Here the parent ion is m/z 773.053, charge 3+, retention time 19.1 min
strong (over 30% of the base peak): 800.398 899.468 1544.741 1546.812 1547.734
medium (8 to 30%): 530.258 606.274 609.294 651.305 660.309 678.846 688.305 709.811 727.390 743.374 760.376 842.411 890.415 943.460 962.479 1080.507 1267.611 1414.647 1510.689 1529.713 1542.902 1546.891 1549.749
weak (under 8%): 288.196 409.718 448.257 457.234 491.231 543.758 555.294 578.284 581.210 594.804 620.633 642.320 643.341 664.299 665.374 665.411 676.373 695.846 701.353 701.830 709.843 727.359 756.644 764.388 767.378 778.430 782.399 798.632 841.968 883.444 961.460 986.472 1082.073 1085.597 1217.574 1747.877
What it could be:
1. SPLDKDAYAPSSSVVGTSVGSHR, probable, 90%
Elemental formula: C98H157N29O36 | Calculated monoisotopic mass: 2316.1346 Da | Bond coverage: 9 of 22 | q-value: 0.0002 | Protein: RNA-binding protein 15 (Rbm15, Q0VBL3) | Organism: Mus musculus | Precursor neutral mass: 2316.137 Da
Marked peaks:
| m/z | ion |
|---|---|
| 800.40 | y8+ |
| 899.47 | y9+ |
| 943.46 | b9-H2O+ |
| 678.85 | y14++ |
| 660.31 | b13++ |
| 890.42 | b8+ |
| 743.37 | y7+ |
| 651.31 | b13-H2O++ |
| 961.46 | b9+ |
| 642.32 | y6+ |
| 782.40 | y8-H2O+ |
| 555.29 | y5+ |
| 727.36 | b7+ |
| 578.28 | y12-NH3++ |
| 709.84 | b14++ |
| 767.38 | p-NH3+++ |

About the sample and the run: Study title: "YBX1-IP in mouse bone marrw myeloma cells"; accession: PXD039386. Sample organism: Mus musculus. Sample details: material: bone marrow myeloma cells; treatment: immunoprecipitation with anti-YBX1 antibody; extract: YBX1 immunoprecipitate, in-gel trypsin digest. The protein sample was treated with trypsin for digestion. Fragmentation by CID; spectra measured on Q Exactive HF.